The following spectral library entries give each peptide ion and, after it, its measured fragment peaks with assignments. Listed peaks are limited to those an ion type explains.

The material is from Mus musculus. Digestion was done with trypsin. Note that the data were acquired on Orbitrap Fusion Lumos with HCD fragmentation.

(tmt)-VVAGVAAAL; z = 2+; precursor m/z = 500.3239
```text
(655.434 100) b5
(556.366 83) b4
(726.472 60) b6
(627.440 16) a5
(797.509 12) b7
(329.239 10) b1
(428.308 10) b2
(132.102 9) y1
(203.139 8) y2
(230.170 4) cleaved tag
(301.244 4) a1
(143.082 4) AA internal
(698.477 3) a6
(868.546 1) b8
(400.313 1) a2
(769.514 1) a7
```
Conf.: very strong, 99%

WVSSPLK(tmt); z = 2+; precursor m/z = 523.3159
```text
(760.476 100) y5
(586.413 89) y3
(258.160 74) a2
(376.276 49) y1
(159.092 34) Imm-W
(673.444 28) y4
(489.360 22) y2
(230.170 16) cleaved tag
(286.155 12) b2
(859.544 11) y6
(742.466 6) y5-H2O
(355.177 4) b3-H2O
(183.149 3) PL-CO internal
(373.187 3) b3
(655.434 2) y4-H2O
(568.403 1) y3-H2O
(211.144 1) PL internal
```
Conf.: very strong, 99%

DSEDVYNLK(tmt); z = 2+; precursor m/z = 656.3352
```text
(766.466 100) y4
(376.276 70) y1
(603.403 61) y3
(489.360 47) y2
(447.136 33) b4
(314.098 31) b3-H2O
(230.170 23) cleaved tag
(332.109 23) b3
(203.066 21) b2
(175.071 18) a2
(429.125 17) b4-H2O
(245.077 16) ED internal
(136.076 13) Imm-Y
(865.534 13) y5
(185.056 12) b2-H2O
(749.439 11) y4-NH3
(980.560 10) y6
(586.377 10) y3-NH3
(227.066 10) ED-H2O internal
(199.071 10) SE-H2O internal
(187.108 7) DV-CO internal
(217.082 7) SE internal
(215.103 5) DV internal
(278.114 5) YN internal
(518.209 4) a5
(189.087 3) SE-CO internal
(528.193 3) b5-H2O
(546.205 2) b5
(359.249 2) y1-NH3
(344.145 2) EDV internal
```
Conf.: very strong, 99%